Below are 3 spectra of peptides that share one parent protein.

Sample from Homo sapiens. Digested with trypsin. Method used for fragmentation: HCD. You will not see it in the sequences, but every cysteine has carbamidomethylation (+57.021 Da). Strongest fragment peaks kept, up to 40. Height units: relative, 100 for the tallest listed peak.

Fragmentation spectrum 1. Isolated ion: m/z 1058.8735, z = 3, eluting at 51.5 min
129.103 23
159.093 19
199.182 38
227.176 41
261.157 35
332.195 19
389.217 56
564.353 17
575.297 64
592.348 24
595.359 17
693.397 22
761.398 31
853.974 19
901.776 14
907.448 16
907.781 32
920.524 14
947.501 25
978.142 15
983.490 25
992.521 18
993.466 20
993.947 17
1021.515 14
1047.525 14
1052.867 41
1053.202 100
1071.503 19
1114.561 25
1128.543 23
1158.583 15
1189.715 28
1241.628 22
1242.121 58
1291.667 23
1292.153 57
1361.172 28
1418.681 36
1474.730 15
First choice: LLLN[Deamidated]HTNILRPQYQYDEDSVSVWGANK
P(correct): 0.99
Other possibilities: -
What each peak is: 261.157 y2, 332.195 y3, 389.217 y4, 575.297 y5, 761.398 y7, 947.501 y9, 1071.503 y18++, 1474.730 y25++, 983.490 y25+++, 227.176 b2, 592.348 b5, 693.397 b6, 920.524 b8, 1189.715 b10, 595.359 b10++, 992.521 b16++, 1114.561 b18++, 129.103 y1-H2O, 1242.121 b21-H2O++, 1291.667 b22-H2O++, 199.182 a2, 564.353 a5, 1052.867 precursor-H2O+++, 1053.202 precursor-NH3+++, 159.093 imm(W)

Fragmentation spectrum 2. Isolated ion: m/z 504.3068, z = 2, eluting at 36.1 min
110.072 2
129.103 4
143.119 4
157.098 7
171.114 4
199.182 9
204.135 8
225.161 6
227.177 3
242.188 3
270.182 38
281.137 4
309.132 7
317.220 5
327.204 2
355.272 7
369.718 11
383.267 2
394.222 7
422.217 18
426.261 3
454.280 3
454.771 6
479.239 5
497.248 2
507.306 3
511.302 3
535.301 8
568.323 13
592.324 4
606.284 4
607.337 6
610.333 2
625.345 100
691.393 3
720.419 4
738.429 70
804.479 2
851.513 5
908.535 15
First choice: VGIIGGGHLGK
P(correct): 0.99
Other possibilities: -
What each peak is: 204.135 y2, 317.220 y3, 454.280 y4, 511.302 y5, 568.323 y6, 625.345 y7, 738.429 y8, 369.718 y8++, 851.513 y9, 426.261 y9++, 908.535 y10, 454.771 y10++, 157.098 b2, 270.182 b3, 383.267 b4, 691.393 b8, 804.479 b9, 129.103 a2, 242.188 a3, 355.272 a4, 143.119 GI-CO internal, 171.114 GI internal, 199.182 II-CO internal, 227.177 II internal, 309.132 GGGH internal, 110.072 imm(H)

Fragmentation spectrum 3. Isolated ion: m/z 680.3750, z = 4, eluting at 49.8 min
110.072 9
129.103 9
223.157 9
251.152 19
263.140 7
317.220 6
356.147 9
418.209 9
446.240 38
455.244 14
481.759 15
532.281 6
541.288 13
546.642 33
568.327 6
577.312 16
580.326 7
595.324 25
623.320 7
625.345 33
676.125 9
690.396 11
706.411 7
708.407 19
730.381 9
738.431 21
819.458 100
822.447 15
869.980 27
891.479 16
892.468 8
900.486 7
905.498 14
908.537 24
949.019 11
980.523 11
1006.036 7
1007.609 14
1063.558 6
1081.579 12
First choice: HLSIGSLNSATPEEFKVGIIGGGHLGK
P(correct): 0.99
Other possibilities: -
What each peak is: 317.220 y3, 568.327 y6, 625.345 y7, 738.431 y8, 908.537 y10, 1007.609 y11, 706.411 y14++, 819.458 y16++, 546.642 y16+++, 869.980 y17++, 580.326 y17+++, 905.498 y18++, 949.019 y19++, 1006.036 y20++, 251.152 b2, 595.324 b6, 708.407 b7, 822.447 b8, 455.244 b9++, 980.523 b10, 1081.579 b11, 541.288 b11++, 623.320 b18+++, 129.103 y1-H2O, 577.312 b6-H2O, 690.396 b7-H2O, 891.479 b9-H2O, 892.468 b9-NH3, 446.240 b9-H2O++, 481.759 b10-H2O++, 1063.558 b11-H2O, 532.281 b11-H2O++, 223.157 a2, 676.125 precursor-NH3++++, 356.147 PEE internal, 730.381 PEEFKV internal, 110.072 imm(H)

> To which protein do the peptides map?
NADP-dependent oxidoreductase domain-containing protein 1 (NOXRED1, Q6NXP6).

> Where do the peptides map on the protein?
HLSIGSLNSATPEEFKVGIIGGGHLGK (63-89), VGIIGGGHLGK (79-89), LLLNHTNILRPQYQYDEDSVSVWGANK (180-206).

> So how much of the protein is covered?
Coverage 15% (54/359 residues).